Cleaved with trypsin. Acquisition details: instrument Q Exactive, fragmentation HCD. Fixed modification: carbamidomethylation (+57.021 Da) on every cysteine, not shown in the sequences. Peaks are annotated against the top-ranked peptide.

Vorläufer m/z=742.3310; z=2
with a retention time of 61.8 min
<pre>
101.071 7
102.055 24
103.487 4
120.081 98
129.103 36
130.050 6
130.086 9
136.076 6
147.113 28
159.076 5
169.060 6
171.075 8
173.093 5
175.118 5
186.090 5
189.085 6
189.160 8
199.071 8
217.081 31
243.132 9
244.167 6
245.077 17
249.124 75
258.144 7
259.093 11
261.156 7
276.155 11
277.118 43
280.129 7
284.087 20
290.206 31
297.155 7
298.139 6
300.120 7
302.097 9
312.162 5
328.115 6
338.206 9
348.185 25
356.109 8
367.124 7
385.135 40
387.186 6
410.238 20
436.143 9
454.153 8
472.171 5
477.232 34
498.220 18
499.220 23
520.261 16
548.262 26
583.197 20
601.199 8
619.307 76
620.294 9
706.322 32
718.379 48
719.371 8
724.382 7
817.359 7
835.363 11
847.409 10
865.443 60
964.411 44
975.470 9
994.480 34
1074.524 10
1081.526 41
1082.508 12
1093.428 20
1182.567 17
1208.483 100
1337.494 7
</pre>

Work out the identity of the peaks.
ion	m/z
y1 +K	147.11
y2 +N	261.16
y3 +S	348.19
y4 +E	477.23
y5 +A	548.26
y6 +A	619.31
y7 +V	718.38
y8 +F	865.44
y9 +E	994.48
y10 +S	1081.53
y11 +T	1182.57
b3 +EGD	302.10
y1-H2O	129.10
y1-NH3	130.09
b2-H2O	169.06
b3-H2O	284.09
b4-H2O	385.14
b5-H2O	472.17
b6-H2O	601.20
a1	102.06
a2	159.08
int. TS-H2O	171.08
int. TS	189.09
int. DT-H2O	199.07
int. DT	217.08
int. EF-CO	249.12
int. EF	277.12
Imm-F	120.08

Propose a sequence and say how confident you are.
EGDTSEFVAAESNK (99%)

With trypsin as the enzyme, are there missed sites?
No site was missed.

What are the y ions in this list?
y1, y2, y3, y4, y5, y6, y7, y8, y9, y10 and y11.